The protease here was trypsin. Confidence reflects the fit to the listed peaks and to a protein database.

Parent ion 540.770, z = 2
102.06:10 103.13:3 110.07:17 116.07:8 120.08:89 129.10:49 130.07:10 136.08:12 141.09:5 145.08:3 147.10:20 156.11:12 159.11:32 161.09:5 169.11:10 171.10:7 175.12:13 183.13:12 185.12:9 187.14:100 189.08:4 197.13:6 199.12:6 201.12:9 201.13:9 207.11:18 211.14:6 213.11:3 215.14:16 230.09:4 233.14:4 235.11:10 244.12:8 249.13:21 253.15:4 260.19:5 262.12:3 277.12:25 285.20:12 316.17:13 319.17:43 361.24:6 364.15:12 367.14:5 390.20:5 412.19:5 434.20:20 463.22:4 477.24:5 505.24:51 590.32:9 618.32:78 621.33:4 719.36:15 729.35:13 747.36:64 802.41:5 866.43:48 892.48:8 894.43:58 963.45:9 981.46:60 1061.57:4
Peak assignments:
ion	m/z
y1 +R	175.12
y3 +GS	319.17
y4 +D	434.20
y5 +A	505.24
y6 +L	618.32
y7 +E	747.36
y8 +F	894.43
y9 +S	981.46
b4	463.22
y7-H2O	729.35
y9-H2O	963.45
b3-H2O	316.17
int. SF-CO	207.11
int. SF	235.11
int. SFE	364.15
imm E	102.06
imm F	120.08
Hits: {"VSFELADGSR": "99%"}
Formula: C46H73N13O17; Calculated mass: 1079.5247 Da; Matched intensity: 49%; Bonds covered: 8 of 9; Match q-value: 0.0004
Further peaks fit a co-eluting peptide: TLFENDTIK, 2+, precursor 540.78. Ions: b2 215.14, y3 361.24, y5 590.32, y6 719.36, y7 866.43